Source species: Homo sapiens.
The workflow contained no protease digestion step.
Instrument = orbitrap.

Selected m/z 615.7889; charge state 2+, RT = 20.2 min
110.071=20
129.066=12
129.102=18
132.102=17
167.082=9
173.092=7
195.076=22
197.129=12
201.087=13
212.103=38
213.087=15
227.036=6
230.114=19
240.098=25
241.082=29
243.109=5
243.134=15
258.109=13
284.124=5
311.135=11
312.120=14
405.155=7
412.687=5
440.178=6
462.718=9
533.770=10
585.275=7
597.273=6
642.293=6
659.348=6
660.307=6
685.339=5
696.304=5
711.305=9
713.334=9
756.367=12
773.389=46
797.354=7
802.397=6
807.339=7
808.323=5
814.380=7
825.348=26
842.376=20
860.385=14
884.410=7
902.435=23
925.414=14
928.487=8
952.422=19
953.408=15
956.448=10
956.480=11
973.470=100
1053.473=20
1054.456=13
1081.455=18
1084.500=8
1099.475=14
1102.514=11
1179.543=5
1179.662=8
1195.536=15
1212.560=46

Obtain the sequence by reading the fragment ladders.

The precursor is at m/z 615.7889, its charge is 2+, and its neutral mass is 1229.563 Da.

With water plus a proton (19.018) as the starting point, the y ladder from the C-terminus reads:
y1 132.102: +113.084 = L/I
y(n) 659.348: +527.246 = a gap, left open
y(n) 773.389: +114.041 = N
y(n) 902.435: +129.046 = E
y(n) 973.470: +71.035 = A
y(n) 1102.514: +129.044 = E
MH+ - last y ion: 128.06 = Q

The b-ion series, read from the N-terminus, with a start of 1.007 (one proton):
b2 258.109: +257.102 = a gap that may be A + W, or E + Q (this step gives no order)
b(n) 842.376: +584.267 = a gap, left open
b(n) 1099.475: +257.099 = a gap that may be A + W, or E + Q (this step gives no order)
Remainder from the last b ion to MH+ minus water: 113.08 = L/I

b 842.376 plus y 659.348 differs from the neutral mass plus two protons by 270.15 = a gap that may be N + R (this step gives no order)

Combined: QEAEN[gap 270.15][gap 257.099]L. These steps give only the mass of each gap. Each L may be isoleucine.

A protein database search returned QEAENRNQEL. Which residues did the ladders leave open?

RN accounts for the 270.15 gap (calc. 270.144).
QE accounts for the 257.099 gap (calc. 257.101).
Total: 1229.564 Da calculated, 1229.563 Da from the precursor.

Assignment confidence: high
Ions assigned: y1 (132.102), y5 (659.348), y6 (773.389), y7 (902.435), y8 (973.470), y9 (1102.514), b2 (258.109), b7 (842.376), b9 (1099.475), y2-H2O (243.134), y6-NH3 (756.367), y8-NH3 (956.448), y9-H2O (1084.500), b2-H2O (240.098), b2-NH3 (241.082), b3-H2O (311.135), b3-NH3 (312.120), b4-H2O (440.178), b6-NH3 (711.305), b7-NH3 (825.348), b7-H2O++ (412.687), b8-H2O (952.422), b8-NH3 (953.408), a2 (230.114), a7 (814.380), internal EA-CO (173.092), internal EA (201.087), internal NQ (243.109)